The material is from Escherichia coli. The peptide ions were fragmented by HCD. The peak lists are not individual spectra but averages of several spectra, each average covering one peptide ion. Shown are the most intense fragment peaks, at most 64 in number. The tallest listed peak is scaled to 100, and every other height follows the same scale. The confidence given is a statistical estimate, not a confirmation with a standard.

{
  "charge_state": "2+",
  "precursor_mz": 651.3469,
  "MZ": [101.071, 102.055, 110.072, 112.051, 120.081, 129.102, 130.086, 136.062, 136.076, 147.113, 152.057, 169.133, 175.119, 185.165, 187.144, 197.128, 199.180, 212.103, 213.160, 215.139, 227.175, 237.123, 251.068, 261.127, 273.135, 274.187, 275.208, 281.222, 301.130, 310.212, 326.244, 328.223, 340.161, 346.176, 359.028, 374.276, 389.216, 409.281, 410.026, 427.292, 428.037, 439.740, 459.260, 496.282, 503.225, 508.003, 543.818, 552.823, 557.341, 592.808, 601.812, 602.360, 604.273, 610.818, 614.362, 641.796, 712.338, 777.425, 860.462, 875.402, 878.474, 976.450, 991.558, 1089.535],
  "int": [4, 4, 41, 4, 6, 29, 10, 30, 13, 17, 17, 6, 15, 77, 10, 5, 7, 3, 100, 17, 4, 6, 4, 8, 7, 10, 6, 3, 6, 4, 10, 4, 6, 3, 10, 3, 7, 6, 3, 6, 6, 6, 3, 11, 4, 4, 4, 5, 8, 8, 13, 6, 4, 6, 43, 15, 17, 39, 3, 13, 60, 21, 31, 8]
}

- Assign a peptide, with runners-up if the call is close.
  1. VLITYGGGS[Phospho]VKK - 0.99

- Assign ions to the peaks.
  129.102 y1-H2O+ | 130.086 y1-NH3+ | 136.076 imm. Y | 147.113 y1+ | 185.165 a2+ | 187.144 int. IT-CO | 197.128 int. IT-H2O | 199.180 int. LI-CO | 213.160 b2+ | 215.139 int. IT | 227.175 int. LI | 275.208 y2+ | 310.212 int. LIT-H2O | 326.244 b3+ | 328.223 int. LIT | 374.276 y3+ | 389.216 y8-H3PO4++ | 409.281 b4-H2O+ | 427.292 b4+ | 439.740 y9-H3PO4++ | 496.282 y10-H3PO4++ | 552.823 y11-H3PO4++ | 557.341 y6-H3PO4+ | 592.808 y11-H2O++ | 601.812 y11++ | 602.360 precursor-H3PO4++ | 614.362 y7-H3PO4+ | 712.338 y7+ | 777.425 y8-H3PO4+ | 875.402 y8+ | 878.474 y9-H3PO4+ | 976.450 y9+ | 991.558 y10-H3PO4+ | 1089.535 y10+

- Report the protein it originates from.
  NADPH-dependent aldehyde reductase YqhD (yqhD, Q46856), residues 32 to 43.

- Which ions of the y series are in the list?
  y1, y2, y3, y7, y8, y9, y10 and y11.

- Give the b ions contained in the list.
  b2, b3 and b4.